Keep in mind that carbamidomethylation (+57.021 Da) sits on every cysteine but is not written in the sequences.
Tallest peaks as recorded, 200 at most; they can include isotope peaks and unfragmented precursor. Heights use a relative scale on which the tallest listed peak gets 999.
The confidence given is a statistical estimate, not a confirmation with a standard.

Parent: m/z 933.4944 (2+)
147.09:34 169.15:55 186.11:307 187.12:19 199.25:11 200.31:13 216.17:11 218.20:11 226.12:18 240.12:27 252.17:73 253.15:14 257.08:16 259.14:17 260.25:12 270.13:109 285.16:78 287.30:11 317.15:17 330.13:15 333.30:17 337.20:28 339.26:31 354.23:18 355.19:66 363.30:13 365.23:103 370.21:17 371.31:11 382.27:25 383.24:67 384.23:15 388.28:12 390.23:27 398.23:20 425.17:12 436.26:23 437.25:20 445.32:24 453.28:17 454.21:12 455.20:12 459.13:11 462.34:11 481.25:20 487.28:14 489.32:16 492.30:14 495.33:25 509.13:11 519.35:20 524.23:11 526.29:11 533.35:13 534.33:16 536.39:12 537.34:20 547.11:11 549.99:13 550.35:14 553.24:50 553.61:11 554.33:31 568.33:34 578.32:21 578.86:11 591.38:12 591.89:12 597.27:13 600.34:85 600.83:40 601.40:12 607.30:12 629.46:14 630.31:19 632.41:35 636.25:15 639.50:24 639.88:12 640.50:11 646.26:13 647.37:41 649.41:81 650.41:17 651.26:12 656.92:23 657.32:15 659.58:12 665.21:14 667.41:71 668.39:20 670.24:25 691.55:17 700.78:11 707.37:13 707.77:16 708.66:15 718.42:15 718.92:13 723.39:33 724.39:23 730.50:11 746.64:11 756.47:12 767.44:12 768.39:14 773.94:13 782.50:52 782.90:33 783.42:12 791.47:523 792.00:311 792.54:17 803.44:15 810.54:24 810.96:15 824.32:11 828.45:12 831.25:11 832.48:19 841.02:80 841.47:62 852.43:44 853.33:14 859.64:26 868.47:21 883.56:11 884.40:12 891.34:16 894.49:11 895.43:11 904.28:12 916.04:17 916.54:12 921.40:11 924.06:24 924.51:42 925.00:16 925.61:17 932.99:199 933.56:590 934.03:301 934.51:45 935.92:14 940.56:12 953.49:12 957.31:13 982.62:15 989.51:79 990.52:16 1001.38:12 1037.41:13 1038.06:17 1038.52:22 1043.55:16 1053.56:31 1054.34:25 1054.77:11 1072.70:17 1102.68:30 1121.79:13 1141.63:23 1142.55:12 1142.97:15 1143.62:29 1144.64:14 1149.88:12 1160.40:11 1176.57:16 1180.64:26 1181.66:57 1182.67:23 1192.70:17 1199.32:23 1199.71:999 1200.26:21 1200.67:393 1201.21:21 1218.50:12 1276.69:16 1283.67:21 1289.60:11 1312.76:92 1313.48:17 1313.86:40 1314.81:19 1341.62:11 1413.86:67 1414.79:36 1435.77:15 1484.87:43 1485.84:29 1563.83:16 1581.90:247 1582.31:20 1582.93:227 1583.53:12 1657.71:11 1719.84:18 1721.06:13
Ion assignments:
y1	147.09
y4	390.23
y5	553.24
y7	723.39
y8	852.43
y9	989.51
y9^2+	495.33
y10	1102.68
y11	1199.71
y11^2+	600.34
y12	1312.76
y12^2+	656.92
y13	1413.86
y14	1484.87
y15	1581.90
y15^2+	791.47
y16^2+	841.02
b2	186.11
b3	285.16
b4	382.27
b6	554.33
b7	667.41
b11	1143.62
y11-18	1181.66
b2-17	169.15
b4-17	365.23
b5-17	436.26
b9-18	859.64
a7	639.50
b7-18 or y6-17	649.41
parent-18^2+	924.51
b7 isotope	668.39
y8 isotope	853.33
y9 isotope	990.52
b11 isotope	1144.64
y13 isotope	1414.79
y14 isotope	1485.84
Peptide call: ANVPATIPIHEGIYGGEK [confident, 99%]
Formula: C84H132N22O26 | Precursor mass error: +3.2 ppm | Share of listed intensity explained: 42% | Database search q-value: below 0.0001 | Protein's organism: Nitrosopumilus maritimus | Observed mass: 1864.974 Da

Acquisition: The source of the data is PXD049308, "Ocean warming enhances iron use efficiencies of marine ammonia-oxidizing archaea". This sample is of Nitrosopumilus maritimus SCM1 origin. Experimental condition: strain: SCM1; material: whole cells; medium: trace metal clean medium with 1 mM ammonia. Digestion was done with trypsin. Mass spectrometer used: Orbitrap Fusion. MS2 resolution: low (0.5 m/z tolerance).